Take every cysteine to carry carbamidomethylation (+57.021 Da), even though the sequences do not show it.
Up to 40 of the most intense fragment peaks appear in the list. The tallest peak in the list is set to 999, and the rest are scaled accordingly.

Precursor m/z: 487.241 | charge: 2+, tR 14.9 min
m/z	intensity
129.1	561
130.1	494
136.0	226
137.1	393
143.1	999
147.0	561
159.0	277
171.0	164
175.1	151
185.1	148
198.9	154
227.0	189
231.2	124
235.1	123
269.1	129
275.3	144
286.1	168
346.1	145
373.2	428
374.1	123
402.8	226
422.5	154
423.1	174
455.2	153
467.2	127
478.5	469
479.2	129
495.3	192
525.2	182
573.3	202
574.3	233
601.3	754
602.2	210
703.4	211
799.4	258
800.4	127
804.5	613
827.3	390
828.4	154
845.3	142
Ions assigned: 129.1 [y1-H2O], 147.0 [y1], 159.0 [imm. W], 269.1 [b2-NH3], 286.1 [b2], 373.2 [y3], 374.1 [y3 isotope], 455.2 [b3-NH3], 478.5 [prec-H2O++], 573.3 [a4], 601.3 [b4], 602.2 [b4 isotope], 799.4 [a6], 827.3 [b6], 828.4 [b6 isotope]
Interpretation: ERWEPEK [fairly confident, 95%]
Modified residues: none
Chemical formula: C43H64N12O14
Cleavages seen: 3 of 6
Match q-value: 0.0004
Source protein: Eisosome protein 1 (EIS1, Q05050)
Species: Saccharomyces cerevisiae

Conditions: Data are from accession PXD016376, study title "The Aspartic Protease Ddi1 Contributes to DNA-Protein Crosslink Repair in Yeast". The sample was sourced from Saccharomyces cerevisiae. The sample: material: chromatin fraction. Digest: trypsin. Fragmentation was carried out by HCD, with Orbitrap Fusion as the instrument. Low-resolution MS/MS; allow 0.5 m/z on fragment masses.